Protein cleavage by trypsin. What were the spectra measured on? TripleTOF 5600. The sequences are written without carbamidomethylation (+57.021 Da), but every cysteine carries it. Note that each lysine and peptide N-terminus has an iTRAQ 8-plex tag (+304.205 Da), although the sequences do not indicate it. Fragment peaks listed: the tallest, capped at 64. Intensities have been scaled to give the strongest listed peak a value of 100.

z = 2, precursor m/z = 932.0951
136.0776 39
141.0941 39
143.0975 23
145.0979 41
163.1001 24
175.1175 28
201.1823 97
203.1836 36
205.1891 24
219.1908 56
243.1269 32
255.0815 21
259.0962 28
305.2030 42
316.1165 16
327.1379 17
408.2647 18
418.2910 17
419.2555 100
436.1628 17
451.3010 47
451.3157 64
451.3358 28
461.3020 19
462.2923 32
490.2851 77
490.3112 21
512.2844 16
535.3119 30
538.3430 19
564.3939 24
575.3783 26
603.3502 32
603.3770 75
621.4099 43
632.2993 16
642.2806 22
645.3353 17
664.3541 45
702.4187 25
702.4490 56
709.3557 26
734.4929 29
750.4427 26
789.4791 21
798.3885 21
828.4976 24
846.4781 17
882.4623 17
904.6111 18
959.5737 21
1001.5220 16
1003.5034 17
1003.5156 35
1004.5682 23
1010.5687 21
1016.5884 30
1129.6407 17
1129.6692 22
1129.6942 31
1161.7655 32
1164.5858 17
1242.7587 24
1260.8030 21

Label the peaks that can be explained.
451.32 is y1+, 564.39 is y2+, 904.61 is y6+, 1161.77 is y9+, 1260.80 is y10+, 419.26 is b1+, 490.29 is b2+, 603.38 is b3+, 702.45 is b4+, 789.48 is b5+, 959.57 is b7+, 1016.59 is b8+, 1129.69 is b9+, 1242.76 is b10+, 828.50 is b6-H2O+, 462.29 is a2+, 575.38 is a3+

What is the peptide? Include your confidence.
1. NALVSGLGLLGIK | 99%

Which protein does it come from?
Protein RETICULATA-RELATED 1 (Ahy_B10g101376, A0A444WZF6), residues 483 to 495; the same sequence is also encoded elsewhere (other genes: 1).

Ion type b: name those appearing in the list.
b1, b2, b3, b4, b5, b7, b8, b9 and b10.

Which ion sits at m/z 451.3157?
It is y1+ at m/z 451.3157: the last residue (K), charge 1+.